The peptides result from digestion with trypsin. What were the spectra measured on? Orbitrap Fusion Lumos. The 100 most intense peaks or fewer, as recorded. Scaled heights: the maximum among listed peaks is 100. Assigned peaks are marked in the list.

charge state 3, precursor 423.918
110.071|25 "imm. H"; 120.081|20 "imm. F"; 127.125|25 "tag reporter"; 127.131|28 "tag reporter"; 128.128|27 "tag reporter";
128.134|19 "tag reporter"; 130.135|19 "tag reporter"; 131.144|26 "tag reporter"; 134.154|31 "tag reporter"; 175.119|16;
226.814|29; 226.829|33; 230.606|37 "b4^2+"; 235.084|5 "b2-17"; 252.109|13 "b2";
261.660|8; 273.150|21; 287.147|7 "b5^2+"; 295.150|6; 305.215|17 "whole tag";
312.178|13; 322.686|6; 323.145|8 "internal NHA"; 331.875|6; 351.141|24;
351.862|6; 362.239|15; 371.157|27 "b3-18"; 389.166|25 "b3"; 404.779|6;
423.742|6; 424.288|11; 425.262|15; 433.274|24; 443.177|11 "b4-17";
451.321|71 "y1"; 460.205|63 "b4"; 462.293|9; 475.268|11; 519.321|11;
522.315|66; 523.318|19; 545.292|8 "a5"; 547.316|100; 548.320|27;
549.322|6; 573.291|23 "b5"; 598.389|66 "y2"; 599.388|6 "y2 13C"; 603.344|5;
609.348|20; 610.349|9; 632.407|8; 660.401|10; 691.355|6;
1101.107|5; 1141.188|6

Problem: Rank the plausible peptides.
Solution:
- HNHALVFK[TMTpro] 0.99

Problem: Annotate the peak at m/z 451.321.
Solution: The peak at m/z 451.321 is the ion y1, which here means the last residue (K), charge 1+.

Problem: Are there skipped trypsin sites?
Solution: It has none.